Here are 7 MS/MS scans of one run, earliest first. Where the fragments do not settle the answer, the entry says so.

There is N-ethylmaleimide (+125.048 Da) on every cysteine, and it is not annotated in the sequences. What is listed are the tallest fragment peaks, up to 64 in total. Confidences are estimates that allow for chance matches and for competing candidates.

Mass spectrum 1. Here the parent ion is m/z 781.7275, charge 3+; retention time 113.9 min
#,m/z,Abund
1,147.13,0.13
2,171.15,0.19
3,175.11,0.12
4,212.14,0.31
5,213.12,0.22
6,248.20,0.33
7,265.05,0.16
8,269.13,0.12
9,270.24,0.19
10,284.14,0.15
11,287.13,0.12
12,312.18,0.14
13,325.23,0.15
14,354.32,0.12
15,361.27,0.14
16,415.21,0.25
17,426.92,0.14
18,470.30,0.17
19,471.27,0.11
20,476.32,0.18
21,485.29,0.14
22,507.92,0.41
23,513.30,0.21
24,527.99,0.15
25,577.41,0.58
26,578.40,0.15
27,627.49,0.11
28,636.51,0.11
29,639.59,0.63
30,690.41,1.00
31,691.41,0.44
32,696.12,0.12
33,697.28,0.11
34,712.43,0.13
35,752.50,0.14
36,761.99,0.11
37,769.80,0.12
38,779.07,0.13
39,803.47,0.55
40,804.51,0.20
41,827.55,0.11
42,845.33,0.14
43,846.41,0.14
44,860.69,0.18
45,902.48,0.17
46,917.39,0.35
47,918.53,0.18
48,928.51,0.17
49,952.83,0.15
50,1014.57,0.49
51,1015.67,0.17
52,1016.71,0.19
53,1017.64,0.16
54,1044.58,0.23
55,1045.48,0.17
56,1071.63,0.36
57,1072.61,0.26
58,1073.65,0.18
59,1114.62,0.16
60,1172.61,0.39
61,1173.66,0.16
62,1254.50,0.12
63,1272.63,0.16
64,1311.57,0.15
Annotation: 147.13 (y1); 171.15 (b1); 248.20 (y2); 284.14 (b2); 361.27 (y3); 470.30 (b3); 476.32 (y4); 507.92 (y9++); 577.41 (y5); 578.40 (y5 isotope); 690.41 (y6); 691.41 (y6 isotope); 712.43 (y14-H2O++); 761.99 (b13-H2O++); 803.47 (y7); 804.51 (y7 isotope); 827.55 (b14++); 845.33 (b5); 902.48 (b6); 917.39 (y8); 918.53 (y8 isotope); 928.51 (y17-H2O++); 1014.57 (y9); 1015.67 (y9 isotope); 1071.63 (y10); 1072.61 (y10 isotope); 1114.62 (b8); 1172.61 (y11); 1173.66 (y11 isotope); 1272.63 (b10); 1311.57 (b11-H2O)
Sequences that fit:
1. [+42.0106]-KIWCFGPDGTGPNILTDITK (0.85)

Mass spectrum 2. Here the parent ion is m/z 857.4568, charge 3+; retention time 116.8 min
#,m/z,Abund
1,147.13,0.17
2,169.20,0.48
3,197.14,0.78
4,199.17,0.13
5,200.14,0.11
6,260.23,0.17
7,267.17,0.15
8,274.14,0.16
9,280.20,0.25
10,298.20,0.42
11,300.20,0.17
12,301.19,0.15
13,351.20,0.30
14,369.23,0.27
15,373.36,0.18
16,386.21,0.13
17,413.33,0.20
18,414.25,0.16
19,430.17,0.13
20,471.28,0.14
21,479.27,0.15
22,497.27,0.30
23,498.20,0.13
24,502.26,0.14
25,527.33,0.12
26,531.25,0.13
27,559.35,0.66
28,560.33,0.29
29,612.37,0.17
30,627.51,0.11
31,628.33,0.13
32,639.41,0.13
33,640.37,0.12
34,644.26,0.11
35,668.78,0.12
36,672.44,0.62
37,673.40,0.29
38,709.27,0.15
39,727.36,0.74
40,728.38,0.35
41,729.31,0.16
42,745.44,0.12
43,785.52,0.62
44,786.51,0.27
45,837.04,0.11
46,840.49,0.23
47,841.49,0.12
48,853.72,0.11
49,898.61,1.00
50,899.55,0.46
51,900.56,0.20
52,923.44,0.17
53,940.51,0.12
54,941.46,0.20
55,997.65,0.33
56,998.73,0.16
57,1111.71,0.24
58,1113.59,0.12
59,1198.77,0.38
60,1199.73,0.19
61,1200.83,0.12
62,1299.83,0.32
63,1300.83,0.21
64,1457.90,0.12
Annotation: 147.13 (y1); 169.20 (a2); 197.14 (b2); 260.23 (y2); 280.20 (b3-H2O or y5++); 298.20 (b3); 351.20 (b4-H2O); 369.23 (b4); 373.36 (y3); 471.28 (b9++); 479.27 (b5-H2O); 497.27 (b5); 498.20 (b5 isotope); 502.26 (y4); 559.35 (y5); 560.33 (y5 isotope); 612.37 (b6); 627.51 (b13-H2O++); 672.44 (y6); 673.40 (y6 isotope); 709.27 (b7-H2O); 727.36 (b7); 728.38 (b7 isotope); 785.52 (y7); 786.51 (y7 isotope); 837.04 (b17++); 840.49 (b8); 841.49 (b8 isotope); 898.61 (y8); 899.55 (y8 isotope); 923.44 (b9-H2O); 941.46 (b9); 997.65 (y9); 998.73 (y9 isotope); 1111.71 (y10); 1113.59 (b11); 1198.77 (y11); 1199.73 (y11 isotope); 1299.83 (y12); 1300.83 (y12 isotope); 1457.90 (y14)
Sequences that fit:
1. [+26.0157]-VATAQDDITGDGTTSNVLIIGELLK (0.85)

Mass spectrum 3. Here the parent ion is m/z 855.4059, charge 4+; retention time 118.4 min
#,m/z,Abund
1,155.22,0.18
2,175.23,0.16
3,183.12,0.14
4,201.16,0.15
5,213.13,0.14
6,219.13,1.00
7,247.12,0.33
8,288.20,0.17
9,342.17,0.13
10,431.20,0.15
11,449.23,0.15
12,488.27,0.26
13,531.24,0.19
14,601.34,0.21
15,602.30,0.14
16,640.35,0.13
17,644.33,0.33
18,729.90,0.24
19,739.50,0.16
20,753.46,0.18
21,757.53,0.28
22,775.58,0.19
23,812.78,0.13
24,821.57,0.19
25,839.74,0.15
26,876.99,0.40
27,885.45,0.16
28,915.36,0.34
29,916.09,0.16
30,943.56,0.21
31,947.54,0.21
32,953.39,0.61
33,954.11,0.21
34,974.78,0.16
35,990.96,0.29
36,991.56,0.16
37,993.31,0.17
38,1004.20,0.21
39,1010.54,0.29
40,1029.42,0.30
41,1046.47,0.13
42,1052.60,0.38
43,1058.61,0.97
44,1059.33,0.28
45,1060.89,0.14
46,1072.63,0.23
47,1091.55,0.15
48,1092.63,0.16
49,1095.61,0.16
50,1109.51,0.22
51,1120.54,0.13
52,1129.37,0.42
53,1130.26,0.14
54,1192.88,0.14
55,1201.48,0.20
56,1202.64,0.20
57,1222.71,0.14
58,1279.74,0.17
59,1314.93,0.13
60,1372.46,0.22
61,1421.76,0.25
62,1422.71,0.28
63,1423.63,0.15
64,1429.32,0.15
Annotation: 175.23 (y1); 219.13 (a2); 247.12 (b2); 288.20 (y2); 431.20 (b4-H2O); 449.23 (b4); 531.24 (y4); 601.34 (y9++); 644.33 (y5); 739.50 (y6-H2O); 757.53 (y6); 775.58 (y12++); 876.99 (y21+++); 915.36 (y22+++); 943.56 (y7); 953.39 (y23+++); 1004.20 (y16++); 1029.42 (y25+++); 1058.61 (y26+++); 1060.89 (y17++); 1072.63 (y8); 1091.55 (y27+++); 1109.51 (b19++); 1129.37 (y18++); 1314.93 (y21++); 1372.46 (y22++); 1421.76 (y11); 1429.32 (y23++)
Sequences that fit:
1. M[+15.9949]VSDINN[+0.9840]GWQHLEQAEKGYEEWLLNEIR (0.85)
2. M[+15.9949]VSDIN[+0.9840]NGWQHLEQAEKGYEEWLLNEIR (0.10)

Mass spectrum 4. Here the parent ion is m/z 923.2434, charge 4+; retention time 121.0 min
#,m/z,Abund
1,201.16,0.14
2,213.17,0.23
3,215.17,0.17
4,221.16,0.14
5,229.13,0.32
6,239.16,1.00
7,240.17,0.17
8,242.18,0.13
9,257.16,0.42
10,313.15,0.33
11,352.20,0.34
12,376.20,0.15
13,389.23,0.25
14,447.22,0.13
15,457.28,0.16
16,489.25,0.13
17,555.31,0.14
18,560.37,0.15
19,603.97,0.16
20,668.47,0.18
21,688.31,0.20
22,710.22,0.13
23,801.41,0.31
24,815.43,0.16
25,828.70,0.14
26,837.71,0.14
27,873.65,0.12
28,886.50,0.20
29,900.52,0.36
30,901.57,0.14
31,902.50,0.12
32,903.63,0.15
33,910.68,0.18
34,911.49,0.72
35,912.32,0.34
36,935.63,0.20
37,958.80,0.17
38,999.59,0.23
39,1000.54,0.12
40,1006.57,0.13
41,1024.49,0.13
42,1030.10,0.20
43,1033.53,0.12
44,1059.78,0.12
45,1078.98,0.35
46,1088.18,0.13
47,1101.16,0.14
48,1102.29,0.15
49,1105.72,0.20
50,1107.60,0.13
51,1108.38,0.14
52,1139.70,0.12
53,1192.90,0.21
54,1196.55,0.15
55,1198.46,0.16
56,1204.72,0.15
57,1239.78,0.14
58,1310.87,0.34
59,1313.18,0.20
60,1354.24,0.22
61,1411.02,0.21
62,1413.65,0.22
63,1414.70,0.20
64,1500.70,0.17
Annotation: 229.13 (a2); 239.16 (b2-H2O); 257.16 (b2); 352.20 (b3-H2O); 389.23 (y3); 457.28 (b4); 710.22 (y12++); 903.63 (b8); 911.49 (b26+++ or y16++); 935.63 (b18++); 958.80 (y8 or y17-H2O++); 1024.49 (y18++); 1078.98 (y30+++); 1101.16 (y20++ or b21++); 1105.72 (y9); 1198.46 (y22++); 1204.72 (y10); 1313.18 (y25++)
Sequences that fit:
1. [+42.0106]-LTISPDYAYGATGHPGIIPPHATLVFDVELLKLE (0.35)

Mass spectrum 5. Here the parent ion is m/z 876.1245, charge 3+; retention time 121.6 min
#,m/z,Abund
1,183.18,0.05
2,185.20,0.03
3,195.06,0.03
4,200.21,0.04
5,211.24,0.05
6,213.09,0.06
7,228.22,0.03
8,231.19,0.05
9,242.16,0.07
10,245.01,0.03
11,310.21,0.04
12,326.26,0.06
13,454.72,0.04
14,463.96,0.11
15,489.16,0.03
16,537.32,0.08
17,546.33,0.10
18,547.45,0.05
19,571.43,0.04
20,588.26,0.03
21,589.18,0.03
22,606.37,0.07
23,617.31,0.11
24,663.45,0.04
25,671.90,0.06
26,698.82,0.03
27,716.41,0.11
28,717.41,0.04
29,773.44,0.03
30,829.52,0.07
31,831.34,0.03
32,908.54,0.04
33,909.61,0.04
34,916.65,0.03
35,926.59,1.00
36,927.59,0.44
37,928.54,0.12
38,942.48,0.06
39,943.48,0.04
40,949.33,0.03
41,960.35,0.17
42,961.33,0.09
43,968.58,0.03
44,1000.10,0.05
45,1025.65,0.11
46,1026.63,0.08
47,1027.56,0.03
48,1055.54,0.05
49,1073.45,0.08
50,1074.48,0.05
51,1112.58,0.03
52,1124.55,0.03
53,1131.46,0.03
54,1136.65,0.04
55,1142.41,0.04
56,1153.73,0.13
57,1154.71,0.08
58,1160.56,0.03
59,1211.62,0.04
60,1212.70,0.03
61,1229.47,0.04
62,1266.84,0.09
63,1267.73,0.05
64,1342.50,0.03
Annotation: 213.09 (b2-H2O); 231.19 (b2); 326.26 (b3-H2O); 463.96 (y9++); 537.32 (b9++); 546.33 (y5); 547.45 (y5 isotope); 588.26 (b5); 617.31 (y6); 716.41 (y7); 717.41 (y7 isotope); 829.52 (y8); 831.34 (b7); 908.54 (y9-H2O); 926.59 (y9); 927.59 (y9 isotope); 942.48 (b8-H2O); 960.35 (b8); 961.33 (b8 isotope); 1025.65 (y10); 1026.63 (y10 isotope); 1055.54 (b9-H2O); 1073.45 (b9); 1074.48 (b9 isotope); 1136.65 (y11-NH3); 1153.73 (y11); 1154.71 (y11 isotope); 1160.56 (b10); 1266.84 (y12); 1267.73 (y12 isotope)
Sequences that fit:
1. [+42.0106]-TSIEDQDELSSLLQVPLVAGTVNR (0.80)

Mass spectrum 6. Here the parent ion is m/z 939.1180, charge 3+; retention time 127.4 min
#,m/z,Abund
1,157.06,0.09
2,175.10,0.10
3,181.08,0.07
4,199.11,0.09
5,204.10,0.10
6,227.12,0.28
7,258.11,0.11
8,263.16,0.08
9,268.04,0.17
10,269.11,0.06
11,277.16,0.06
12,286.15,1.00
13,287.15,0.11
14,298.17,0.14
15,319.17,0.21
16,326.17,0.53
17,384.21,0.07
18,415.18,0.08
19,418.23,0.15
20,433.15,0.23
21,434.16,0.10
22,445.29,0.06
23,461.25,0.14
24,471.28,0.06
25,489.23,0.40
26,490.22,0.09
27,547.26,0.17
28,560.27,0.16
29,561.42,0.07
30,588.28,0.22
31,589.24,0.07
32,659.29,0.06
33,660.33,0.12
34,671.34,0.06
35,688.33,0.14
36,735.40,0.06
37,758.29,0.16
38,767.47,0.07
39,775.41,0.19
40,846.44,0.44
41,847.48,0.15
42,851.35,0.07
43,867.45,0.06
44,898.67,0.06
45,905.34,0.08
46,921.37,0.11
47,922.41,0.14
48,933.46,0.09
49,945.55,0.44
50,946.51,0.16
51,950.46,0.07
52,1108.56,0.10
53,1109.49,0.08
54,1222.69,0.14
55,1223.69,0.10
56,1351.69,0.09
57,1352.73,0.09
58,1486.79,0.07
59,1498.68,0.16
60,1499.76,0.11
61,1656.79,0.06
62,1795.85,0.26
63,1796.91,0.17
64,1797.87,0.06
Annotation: 204.10 (y2); 258.11 (a2); 268.04 (b2-H2O); 286.15 (b2); 319.17 (y3); 415.18 (b3-H2O); 418.23 (y4); 433.15 (b3); 461.25 (b7++); 547.26 (y5); 659.29 (b5); 660.33 (y6); 758.29 (b6); 775.41 (y7); 846.44 (y8); 847.48 (y8 isotope); 898.67 (y16++); 921.37 (b7); 933.46 (prec-H2O+++); 945.55 (y9); 946.51 (y9 isotope); 1108.56 (y10); 1109.49 (y10 isotope); 1222.69 (y11); 1223.69 (y11 isotope); 1351.69 (y12); 1352.73 (y12 isotope); 1498.68 (y13); 1499.76 (y13 isotope); 1795.85 (y16); 1796.91 (y16 isotope)
Sequences that fit:
1. [+42.0106]-DQFPEVYVPTVFENYVADIEVDGK (0.75)

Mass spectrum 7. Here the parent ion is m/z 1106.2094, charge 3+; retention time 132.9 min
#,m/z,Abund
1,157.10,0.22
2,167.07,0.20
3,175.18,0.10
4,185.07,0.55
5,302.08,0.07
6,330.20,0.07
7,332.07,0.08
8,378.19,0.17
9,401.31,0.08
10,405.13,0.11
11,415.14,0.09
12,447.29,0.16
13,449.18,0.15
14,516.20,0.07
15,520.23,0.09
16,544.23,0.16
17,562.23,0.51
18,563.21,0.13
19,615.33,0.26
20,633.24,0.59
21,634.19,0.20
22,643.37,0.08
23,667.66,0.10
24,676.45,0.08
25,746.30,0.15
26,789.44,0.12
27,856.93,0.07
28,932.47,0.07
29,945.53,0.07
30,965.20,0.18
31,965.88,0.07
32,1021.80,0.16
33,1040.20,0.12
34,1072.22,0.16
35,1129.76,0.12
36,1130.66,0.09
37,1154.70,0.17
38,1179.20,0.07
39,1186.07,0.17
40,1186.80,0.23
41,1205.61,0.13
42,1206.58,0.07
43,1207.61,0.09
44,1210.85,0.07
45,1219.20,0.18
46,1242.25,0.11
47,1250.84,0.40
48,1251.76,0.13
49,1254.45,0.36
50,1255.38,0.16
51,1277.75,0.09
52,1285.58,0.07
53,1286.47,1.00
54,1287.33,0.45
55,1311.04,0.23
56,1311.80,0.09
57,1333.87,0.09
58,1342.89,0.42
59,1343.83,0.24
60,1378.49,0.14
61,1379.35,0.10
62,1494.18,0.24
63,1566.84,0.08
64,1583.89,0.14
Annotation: 157.10 (a2 or y1-H2O); 167.07 (b2-H2O); 175.18 (y1); 185.07 (b2); 332.07 (b3); 401.31 (y3); 447.29 (b4); 544.23 (b5-H2O); 562.23 (b5); 563.21 (b5 isotope); 615.33 (b6-H2O); 633.24 (b6); 634.19 (b6 isotope); 667.66 (y11++); 676.45 (y5); 746.30 (b7); 789.44 (y6); 856.93 (y14++); 965.20 (y16++); 1021.80 (y17++); 1072.22 (y18++); 1129.76 (y19++); 1186.07 (y20++); 1205.61 (y10); 1206.58 (y10 isotope); 1250.84 (y21++); 1286.47 (y22++); 1333.87 (y11); 1342.89 (y23++); 1378.49 (y24++); 1583.89 (y13)
Sequences that fit:
1. [+42.0106]-AAFDDAIAELDTLSEESYKDSTLIM[+15.9949]QLLR (0.85)

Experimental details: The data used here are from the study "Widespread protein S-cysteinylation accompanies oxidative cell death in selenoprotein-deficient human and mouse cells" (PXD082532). Species in the dataset: Homo sapiens and Mus musculus. Sample details: extract: in-gel tryptic digest. The protease used was trypsin. The instrument in this experiment was Orbitrap Fusion Lumos; ions were fragmented by HCD. MS2 resolution: low (0.5 m/z tolerance).